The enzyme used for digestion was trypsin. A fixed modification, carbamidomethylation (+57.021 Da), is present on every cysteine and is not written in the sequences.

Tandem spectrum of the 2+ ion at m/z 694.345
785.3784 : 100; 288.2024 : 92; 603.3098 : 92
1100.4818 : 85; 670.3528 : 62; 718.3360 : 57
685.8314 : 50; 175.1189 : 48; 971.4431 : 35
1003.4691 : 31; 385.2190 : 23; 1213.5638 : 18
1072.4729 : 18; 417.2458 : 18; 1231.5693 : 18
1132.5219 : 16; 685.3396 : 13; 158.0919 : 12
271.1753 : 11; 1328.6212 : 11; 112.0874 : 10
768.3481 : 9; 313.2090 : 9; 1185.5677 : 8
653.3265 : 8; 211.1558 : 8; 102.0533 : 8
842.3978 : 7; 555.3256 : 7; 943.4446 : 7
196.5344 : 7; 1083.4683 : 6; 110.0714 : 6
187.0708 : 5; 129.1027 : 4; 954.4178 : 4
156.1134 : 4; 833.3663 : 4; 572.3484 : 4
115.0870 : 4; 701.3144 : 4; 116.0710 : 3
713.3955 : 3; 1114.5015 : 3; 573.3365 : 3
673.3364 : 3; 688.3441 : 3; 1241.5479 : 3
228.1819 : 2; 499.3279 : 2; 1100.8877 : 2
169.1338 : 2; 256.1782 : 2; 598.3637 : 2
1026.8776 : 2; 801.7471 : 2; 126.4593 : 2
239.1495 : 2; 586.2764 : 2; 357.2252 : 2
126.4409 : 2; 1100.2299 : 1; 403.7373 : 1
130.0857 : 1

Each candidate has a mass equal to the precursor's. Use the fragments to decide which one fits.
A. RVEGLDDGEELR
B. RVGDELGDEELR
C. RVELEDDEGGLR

The answer is A, RVEGLDDGEELR. The number of matched b and y ions is 18 for A, 12 for B and 9 for C.

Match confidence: 0.99
Peak identities: [(112.09, "immonium R-NH3"), (158.09, "y1-NH3"), (175.12, "y1"), (187.07, "internal-EG"), (228.18, "a2"), (239.15, "b2-NH3"), (256.18, "b2"), (271.18, "y2-NH3"), (288.20, "y2"), (357.23, "a3"), (385.22, "b3"), (417.25, "y3"), (555.33, "b5"), (586.28, "y5-NH3"), (603.31, "y5"), (653.33, "b6-NH3"), (670.35, "b6"), (685.34, "parent-H2O^2"), (685.83, "parent-NH3^2"), (701.31, "y6-NH3"), (718.34, "y6"), (768.35, "b7-NH3"), (785.38, "b7"), (833.37, "y7"), (842.40, "b8"), (943.44, "a9"), (954.42, "b9-NH3"), (971.44, "b9"), (1003.47, "y9"), (1083.47, "b10-NH3"), (1100.48, "b10"), (1114.50, "y10-H2O"), (1132.52, "y10"), (1185.57, "a11"), (1213.56, "b11"), (1231.57, "y11")]